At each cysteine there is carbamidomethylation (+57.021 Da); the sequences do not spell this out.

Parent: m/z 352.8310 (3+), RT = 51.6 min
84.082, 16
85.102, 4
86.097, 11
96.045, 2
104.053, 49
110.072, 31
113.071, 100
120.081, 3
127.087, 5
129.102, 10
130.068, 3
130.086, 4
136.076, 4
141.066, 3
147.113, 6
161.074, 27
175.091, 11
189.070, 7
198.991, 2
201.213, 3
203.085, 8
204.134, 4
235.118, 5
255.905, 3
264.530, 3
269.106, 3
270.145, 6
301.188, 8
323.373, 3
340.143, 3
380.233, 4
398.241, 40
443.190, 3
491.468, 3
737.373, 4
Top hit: GMMAMHPPGK - 0.99
Mods: none | Formula: C44H73N13O11S3 | Calculated mass: 1055.4715 Da | Error: -0.3 ppm | Intensity explained: 60% | Bond coverage: 6 of 9 | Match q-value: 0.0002
Fragment annotation:
imm K-NH3 84.082
imm M 104.053
imm H 110.072
y1-H2O 129.102
y1-NH3 130.086
y1 147.113
a2 161.074
int MA-CO 175.091
b2 189.070
int MA 203.085
y2 204.134
int HP 235.118
int MH 269.106
y3 301.188
int AMH 340.143
y4-H2O 380.233
y4 398.241
y7 737.373

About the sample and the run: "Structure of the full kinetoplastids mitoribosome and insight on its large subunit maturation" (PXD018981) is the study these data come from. Species in the dataset: Leishmania tarentolae and Trypanosoma cruzi cruzi. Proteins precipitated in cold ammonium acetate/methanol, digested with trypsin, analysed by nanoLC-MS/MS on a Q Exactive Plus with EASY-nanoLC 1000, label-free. Digested with trypsin.